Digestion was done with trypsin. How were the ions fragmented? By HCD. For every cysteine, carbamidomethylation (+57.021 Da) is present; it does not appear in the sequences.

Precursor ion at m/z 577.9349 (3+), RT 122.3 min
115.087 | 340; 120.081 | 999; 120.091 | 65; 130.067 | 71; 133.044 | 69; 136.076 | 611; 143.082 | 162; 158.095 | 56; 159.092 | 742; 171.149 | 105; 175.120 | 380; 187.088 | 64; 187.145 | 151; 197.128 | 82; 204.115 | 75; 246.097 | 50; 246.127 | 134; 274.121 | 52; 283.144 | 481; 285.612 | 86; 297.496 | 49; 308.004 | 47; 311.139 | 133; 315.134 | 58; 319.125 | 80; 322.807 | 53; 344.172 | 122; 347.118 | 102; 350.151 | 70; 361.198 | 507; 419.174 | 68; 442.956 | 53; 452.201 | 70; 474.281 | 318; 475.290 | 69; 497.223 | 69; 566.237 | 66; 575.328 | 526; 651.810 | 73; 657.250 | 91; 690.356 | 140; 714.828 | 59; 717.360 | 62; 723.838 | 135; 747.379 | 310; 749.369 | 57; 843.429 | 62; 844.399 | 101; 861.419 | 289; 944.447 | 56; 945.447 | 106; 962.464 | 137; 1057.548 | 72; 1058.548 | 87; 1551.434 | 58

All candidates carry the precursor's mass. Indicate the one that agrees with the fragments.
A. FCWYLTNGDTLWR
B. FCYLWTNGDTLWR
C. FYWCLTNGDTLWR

The answer is C, FYWCLTNGDTLWR.

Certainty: 0.99
Assigned peaks: 120.081 -> immonium F, 159.092 -> immonium W, 136.076 -> immonium Y, 575.328 -> y4, 361.198 -> y2, 283.144 -> a2, 175.120 -> y1, 474.281 -> y3, 747.379 -> y6, 861.419 -> y7, 690.356 -> y5, 962.464 -> y8, 246.127 -> int CL-CO, 311.139 -> b2, 344.172 -> y2-NH3, 945.447 -> y8-NH3, 347.118 -> int WC, 844.399 -> y7-NH3, 657.250 -> b4, 1058.548 -> y9-H2O+i, 319.125 -> int WC-CO, 1057.548 -> y9-H2O, 350.151 -> int YW, 133.044 -> immonium C(cam), 497.223 -> b3, 944.447 -> y8-H2O, 158.095 -> y1-NH3, 274.121 -> int CL